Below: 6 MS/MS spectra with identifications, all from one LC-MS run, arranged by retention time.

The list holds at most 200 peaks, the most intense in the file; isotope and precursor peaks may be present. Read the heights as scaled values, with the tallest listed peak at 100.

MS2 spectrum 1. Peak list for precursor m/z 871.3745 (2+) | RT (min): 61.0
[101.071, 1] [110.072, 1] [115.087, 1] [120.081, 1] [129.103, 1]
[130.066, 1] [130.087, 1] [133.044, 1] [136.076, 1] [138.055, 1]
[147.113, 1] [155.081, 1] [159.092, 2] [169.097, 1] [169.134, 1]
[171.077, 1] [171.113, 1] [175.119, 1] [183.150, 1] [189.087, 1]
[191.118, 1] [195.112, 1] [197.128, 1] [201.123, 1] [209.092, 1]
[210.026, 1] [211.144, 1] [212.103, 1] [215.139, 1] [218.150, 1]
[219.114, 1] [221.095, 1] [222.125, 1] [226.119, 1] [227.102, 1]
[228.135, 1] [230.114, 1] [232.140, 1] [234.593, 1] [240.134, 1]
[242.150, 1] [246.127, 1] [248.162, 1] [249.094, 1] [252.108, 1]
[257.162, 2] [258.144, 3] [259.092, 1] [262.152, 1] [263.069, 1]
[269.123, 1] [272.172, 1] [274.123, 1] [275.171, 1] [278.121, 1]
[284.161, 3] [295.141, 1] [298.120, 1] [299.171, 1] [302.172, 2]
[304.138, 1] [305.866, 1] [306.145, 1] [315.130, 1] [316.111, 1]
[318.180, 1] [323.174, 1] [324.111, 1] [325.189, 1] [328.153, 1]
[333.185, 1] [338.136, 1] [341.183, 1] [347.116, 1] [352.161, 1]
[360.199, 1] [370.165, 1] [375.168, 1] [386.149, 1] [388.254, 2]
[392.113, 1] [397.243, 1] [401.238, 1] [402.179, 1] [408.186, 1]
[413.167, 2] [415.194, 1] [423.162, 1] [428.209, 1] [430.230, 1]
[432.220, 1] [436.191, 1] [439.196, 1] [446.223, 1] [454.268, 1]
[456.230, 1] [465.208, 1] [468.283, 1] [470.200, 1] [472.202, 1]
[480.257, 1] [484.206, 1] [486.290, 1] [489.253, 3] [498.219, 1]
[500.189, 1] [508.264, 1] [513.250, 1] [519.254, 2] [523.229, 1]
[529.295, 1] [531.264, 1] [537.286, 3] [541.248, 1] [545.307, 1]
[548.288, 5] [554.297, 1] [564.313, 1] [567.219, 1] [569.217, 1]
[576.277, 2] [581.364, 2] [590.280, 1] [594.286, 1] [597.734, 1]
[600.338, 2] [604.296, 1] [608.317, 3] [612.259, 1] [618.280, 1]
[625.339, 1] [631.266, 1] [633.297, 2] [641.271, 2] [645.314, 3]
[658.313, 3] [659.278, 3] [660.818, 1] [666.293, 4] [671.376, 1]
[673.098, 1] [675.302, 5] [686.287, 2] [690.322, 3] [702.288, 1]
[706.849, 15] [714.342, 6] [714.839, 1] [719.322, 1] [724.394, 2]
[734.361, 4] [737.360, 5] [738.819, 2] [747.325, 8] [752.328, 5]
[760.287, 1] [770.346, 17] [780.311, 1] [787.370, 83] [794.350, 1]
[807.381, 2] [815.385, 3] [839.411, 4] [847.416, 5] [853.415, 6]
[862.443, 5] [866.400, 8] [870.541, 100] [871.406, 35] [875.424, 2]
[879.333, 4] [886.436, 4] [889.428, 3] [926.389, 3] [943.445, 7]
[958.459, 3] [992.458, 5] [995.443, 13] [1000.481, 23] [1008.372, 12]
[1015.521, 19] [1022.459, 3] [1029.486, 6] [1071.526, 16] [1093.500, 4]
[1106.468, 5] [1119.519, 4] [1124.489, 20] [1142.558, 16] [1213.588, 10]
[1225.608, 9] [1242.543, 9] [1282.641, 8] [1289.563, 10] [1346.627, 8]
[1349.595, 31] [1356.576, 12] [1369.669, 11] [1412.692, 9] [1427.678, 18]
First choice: M[+15.9949]THNSYEEWC[+57.0215]IQK (high, 90%)
Marked peaks:
147.113: y1
275.171: y2
388.254: y3
548.288: y4
734.361: y5
992.458: y7
1242.543: y9
1356.576: y10
747.325: y11++
249.094: b2
386.149: b3
500.189: b4
879.333: b7
1008.372: b8
597.734: b9++
129.103: y1-H2O
130.087: y1-NH3
257.162: y2-H2O
258.144: y2-NH3
531.264: y4-NH3
738.819: y11-NH3++
436.191: b4-CH4SO
569.217: b5-H2O
686.287: b6-CH4SO
221.095: a2
101.071: Imm-Q
110.072: Imm-H
133.044: Imm-C(cam)
136.076: Imm-Y
159.092: Imm-W

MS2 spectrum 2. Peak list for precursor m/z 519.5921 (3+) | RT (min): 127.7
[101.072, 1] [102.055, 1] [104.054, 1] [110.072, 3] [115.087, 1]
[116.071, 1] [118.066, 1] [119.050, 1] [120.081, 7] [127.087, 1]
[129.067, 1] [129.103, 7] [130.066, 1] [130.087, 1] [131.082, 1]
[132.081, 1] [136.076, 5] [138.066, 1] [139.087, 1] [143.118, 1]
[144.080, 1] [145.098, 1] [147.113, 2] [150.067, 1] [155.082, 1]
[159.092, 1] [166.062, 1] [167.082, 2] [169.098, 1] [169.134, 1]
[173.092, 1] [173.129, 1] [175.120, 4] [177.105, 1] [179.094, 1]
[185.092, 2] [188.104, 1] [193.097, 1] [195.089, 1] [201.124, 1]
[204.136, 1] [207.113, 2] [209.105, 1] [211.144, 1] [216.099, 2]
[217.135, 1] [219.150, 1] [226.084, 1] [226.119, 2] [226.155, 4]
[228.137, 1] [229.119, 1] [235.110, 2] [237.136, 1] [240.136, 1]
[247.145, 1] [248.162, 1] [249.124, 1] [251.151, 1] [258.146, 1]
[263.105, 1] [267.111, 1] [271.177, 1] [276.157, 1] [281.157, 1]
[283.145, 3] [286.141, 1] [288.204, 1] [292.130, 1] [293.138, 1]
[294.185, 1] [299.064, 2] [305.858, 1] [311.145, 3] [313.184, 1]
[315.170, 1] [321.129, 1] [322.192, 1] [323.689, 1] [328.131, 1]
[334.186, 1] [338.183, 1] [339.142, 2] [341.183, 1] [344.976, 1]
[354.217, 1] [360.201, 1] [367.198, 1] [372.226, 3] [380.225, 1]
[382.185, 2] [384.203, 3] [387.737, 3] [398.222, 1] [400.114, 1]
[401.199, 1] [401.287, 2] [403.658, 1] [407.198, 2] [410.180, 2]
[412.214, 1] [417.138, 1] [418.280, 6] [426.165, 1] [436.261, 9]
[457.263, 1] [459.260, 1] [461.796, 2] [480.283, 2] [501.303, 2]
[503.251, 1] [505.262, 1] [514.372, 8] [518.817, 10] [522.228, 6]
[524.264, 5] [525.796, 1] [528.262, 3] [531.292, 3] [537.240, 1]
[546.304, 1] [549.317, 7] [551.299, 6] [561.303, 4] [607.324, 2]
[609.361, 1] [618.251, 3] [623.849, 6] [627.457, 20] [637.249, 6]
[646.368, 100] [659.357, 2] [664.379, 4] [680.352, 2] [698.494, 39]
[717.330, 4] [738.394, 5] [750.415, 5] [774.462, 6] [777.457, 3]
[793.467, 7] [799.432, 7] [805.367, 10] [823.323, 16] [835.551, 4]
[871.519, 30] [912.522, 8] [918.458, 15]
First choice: EMFYDPKPNFLR (very high, 99%)
Marked peaks:
175.120: y1
288.204: y2
549.317: y4
646.368: y5
323.689: y5++
774.462: y6
387.737: y6++
871.519: y7
436.261: y7++
271.177: y2-NH3
102.055: a1
341.183: int DPK
426.165: int FYD
104.054: Imm-M
120.081: Imm-F
136.076: Imm-Y

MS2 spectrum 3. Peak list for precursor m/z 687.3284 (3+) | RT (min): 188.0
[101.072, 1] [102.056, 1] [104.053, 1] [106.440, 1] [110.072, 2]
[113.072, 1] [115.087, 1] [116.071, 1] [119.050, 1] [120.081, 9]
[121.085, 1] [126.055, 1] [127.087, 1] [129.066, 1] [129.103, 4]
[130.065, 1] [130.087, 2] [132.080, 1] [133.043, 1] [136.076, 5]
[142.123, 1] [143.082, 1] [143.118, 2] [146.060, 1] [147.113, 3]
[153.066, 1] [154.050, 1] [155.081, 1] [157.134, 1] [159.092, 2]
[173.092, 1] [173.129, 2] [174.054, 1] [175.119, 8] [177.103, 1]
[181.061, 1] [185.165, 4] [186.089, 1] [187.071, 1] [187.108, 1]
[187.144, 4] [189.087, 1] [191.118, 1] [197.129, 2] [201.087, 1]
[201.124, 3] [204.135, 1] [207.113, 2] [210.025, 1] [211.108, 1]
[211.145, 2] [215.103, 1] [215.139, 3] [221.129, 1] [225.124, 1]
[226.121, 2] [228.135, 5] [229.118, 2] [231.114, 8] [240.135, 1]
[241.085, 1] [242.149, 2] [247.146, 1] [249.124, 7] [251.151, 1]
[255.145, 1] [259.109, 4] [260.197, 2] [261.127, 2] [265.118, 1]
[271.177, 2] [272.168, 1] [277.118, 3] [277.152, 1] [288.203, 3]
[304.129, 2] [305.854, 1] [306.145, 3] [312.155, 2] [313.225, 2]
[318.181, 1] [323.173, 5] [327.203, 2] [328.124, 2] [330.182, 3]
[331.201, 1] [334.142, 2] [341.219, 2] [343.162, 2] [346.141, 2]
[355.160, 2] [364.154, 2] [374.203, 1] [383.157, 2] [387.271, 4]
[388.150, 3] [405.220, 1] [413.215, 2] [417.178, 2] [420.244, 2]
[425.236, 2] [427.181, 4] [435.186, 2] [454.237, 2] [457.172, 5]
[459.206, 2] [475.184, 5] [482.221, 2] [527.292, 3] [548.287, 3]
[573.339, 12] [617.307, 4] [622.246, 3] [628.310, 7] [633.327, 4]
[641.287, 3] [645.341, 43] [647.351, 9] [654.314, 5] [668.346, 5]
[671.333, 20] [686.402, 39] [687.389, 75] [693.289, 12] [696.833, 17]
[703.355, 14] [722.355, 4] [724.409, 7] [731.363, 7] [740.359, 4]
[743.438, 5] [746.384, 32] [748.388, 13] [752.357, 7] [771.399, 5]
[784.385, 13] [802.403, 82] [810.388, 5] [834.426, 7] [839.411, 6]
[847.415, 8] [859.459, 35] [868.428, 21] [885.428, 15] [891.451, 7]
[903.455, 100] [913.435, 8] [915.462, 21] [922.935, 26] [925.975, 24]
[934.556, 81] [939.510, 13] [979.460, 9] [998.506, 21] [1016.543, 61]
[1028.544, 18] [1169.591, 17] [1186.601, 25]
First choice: EFESFAVSM[+15.9949]LTDNGEVLR (very high, 99%)
Marked peaks:
175.119: y1
288.203: y2
387.271: y3
573.339: y5
802.403: y7
903.455: y8
1016.543: y9
784.385: y14++
277.118: b2
271.177: y2-NH3
885.428: y8-H2O
1186.601: y11-CH4SO
259.109: b2-H2O
388.150: b3-H2O
475.184: b4-H2O
622.246: b5-H2O
693.289: b6-H2O
102.056: a1
249.124: a2
306.145: int SFA
318.181: int FAV
334.142: int VSM[+15.9949]
435.186: int ESFA
104.053: Imm-M
120.081: Imm-F
121.085: Imm-F M+1

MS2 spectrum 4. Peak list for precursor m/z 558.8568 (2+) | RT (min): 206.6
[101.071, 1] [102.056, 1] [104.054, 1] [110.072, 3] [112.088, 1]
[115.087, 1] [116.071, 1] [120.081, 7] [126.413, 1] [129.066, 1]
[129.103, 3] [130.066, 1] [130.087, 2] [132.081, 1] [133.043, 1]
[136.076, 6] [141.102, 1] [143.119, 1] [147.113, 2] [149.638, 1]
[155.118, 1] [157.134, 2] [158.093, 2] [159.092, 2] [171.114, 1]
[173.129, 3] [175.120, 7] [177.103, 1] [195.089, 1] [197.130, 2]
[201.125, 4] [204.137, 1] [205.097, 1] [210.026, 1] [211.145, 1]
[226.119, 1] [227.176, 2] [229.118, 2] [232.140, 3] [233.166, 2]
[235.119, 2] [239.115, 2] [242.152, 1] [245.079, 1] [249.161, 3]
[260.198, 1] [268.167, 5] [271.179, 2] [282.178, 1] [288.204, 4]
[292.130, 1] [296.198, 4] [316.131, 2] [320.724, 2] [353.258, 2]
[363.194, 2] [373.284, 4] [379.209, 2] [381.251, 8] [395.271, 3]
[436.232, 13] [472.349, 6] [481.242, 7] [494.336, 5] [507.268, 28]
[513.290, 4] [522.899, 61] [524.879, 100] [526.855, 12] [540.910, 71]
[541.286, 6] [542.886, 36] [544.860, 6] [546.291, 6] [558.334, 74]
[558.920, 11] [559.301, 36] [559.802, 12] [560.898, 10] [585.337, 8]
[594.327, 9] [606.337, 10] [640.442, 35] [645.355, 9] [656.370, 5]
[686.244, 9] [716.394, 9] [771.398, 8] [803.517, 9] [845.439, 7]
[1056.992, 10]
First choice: LSLYPAVLLK (high, 90%)
Marked peaks:
147.113: y1
260.198: y2
373.284: y3
472.349: y4
640.442: y6
320.724: y6++
201.125: b2
129.103: y1-H2O
130.087: y1-NH3
296.198: b3-H2O
173.129: a2
136.076: Imm-Y

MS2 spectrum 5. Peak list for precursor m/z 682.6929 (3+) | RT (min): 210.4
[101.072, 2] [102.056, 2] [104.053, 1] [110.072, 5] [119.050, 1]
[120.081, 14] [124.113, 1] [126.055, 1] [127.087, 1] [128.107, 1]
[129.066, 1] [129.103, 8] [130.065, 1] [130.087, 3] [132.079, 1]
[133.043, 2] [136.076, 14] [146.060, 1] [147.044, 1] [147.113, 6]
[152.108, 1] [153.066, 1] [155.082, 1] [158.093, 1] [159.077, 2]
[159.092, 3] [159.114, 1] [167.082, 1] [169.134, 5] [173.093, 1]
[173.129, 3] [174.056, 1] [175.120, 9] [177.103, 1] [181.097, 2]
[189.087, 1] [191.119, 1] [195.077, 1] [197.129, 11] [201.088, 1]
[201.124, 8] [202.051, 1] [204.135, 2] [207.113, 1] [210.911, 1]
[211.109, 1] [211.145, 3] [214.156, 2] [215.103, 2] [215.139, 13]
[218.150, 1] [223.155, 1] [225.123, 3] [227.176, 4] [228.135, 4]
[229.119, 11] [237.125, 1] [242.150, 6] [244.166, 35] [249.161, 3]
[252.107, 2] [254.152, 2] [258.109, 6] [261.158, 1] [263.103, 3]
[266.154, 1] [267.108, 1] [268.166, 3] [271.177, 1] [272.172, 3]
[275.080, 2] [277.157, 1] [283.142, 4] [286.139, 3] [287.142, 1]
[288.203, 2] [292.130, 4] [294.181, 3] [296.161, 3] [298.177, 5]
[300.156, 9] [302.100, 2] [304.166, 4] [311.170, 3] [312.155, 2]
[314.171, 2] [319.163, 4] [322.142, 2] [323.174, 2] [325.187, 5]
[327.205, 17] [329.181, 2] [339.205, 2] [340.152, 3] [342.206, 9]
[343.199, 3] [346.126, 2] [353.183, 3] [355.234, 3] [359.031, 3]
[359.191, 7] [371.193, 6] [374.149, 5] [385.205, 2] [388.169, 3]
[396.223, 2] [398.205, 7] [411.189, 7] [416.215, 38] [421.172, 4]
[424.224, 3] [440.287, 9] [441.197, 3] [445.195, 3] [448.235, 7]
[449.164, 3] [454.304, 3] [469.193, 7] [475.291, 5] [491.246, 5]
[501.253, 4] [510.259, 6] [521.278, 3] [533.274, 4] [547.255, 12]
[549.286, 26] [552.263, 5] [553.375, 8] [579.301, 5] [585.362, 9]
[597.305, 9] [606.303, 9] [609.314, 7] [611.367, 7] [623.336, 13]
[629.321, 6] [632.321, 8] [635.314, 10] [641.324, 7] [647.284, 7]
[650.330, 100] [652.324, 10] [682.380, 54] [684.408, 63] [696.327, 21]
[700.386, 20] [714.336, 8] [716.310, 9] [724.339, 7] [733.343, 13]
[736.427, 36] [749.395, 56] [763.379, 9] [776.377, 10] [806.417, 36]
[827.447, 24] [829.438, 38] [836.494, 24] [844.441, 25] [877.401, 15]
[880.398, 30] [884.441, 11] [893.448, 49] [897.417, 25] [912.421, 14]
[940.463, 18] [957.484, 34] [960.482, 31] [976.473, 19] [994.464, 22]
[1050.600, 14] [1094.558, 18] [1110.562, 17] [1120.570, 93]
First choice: VVQLLNC[+57.0215]VYQEDLIDPK (very high, 99%)
Marked peaks:
147.113: y1
244.166: y2
359.191: y3
585.362: y5
700.386: y6
829.438: y7
957.484: y8
1120.570: y9
327.205: b3
440.287: b4
553.375: b5
827.447: b7
129.103: y1-H2O
130.087: y1-NH3
940.463: y8-NH3
552.263: y9-NH3++
355.234: int QLL
374.149: int NC[+57.0215]V
388.169: int LNC[+57.0215]
421.172: int YQE
454.304: int VQLL
501.253: int LLNC[+57.0215]
101.072: Imm-Q
102.056: Imm-E
133.043: Imm-C(cam)
136.076: Imm-Y

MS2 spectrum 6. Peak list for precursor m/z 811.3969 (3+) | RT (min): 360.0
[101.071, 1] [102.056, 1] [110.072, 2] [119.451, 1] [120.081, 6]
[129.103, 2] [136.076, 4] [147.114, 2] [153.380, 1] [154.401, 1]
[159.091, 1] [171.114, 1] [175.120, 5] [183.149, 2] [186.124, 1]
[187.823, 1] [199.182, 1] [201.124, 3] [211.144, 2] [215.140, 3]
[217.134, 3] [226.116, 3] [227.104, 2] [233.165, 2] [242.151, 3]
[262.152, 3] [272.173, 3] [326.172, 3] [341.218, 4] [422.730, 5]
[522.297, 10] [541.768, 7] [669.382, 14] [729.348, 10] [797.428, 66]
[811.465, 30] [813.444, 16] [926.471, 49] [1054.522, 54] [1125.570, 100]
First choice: YSEPFGGAWNVVAQEGAFFLSR (high, 90%)
Marked peaks:
175.120: y1
262.152: y2
522.297: y4
669.382: y5
797.428: y7
926.471: y8
1054.522: y9
1125.570: y10
171.114: int VA
201.124: int LS
227.104: int EP
101.071: Imm-Q
102.056: Imm-E
120.081: Imm-F
136.076: Imm-Y
159.091: Imm-W

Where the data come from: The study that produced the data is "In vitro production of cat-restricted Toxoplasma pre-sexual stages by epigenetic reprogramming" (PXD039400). The study covers Homo sapiens and Toxoplasma gondii RH. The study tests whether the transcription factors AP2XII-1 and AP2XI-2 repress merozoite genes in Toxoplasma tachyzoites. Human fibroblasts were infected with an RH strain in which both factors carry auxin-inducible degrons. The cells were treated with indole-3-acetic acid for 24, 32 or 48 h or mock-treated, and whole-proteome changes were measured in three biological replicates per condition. Proteins were digested with trypsin. MS/MS acquired on Q Exactive HF.